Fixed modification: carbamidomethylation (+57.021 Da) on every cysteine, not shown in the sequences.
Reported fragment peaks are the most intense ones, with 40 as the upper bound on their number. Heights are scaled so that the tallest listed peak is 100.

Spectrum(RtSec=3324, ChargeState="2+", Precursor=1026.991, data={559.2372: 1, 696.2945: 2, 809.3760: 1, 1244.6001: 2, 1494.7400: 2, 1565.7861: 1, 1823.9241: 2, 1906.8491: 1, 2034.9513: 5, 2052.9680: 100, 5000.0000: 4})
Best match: DDTGVAHILEHTALCGSEK (confidence 90%)
Mods: only the fixed ones; Calculated monoisotopic mass: 2051.9582 Da; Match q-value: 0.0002; Neutral mass: 2051.967 Da
Peak labels:
  1244.6001 y11
  1494.7400 y13
  1565.7861 y14
  559.2372 b6
  696.2945 b7
  809.3760 b8
  1906.8491 b18
  2052.9680 precursor

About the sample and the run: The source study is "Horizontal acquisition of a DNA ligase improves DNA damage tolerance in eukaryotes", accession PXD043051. Source species: Adineta vaga. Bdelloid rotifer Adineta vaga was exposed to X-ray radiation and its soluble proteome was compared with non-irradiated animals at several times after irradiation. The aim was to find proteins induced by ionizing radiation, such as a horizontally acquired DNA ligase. Recorded for this sample: material: whole animal soluble protein extract. Digestion enzyme: trypsin. Data were collected on timsTOF Pro.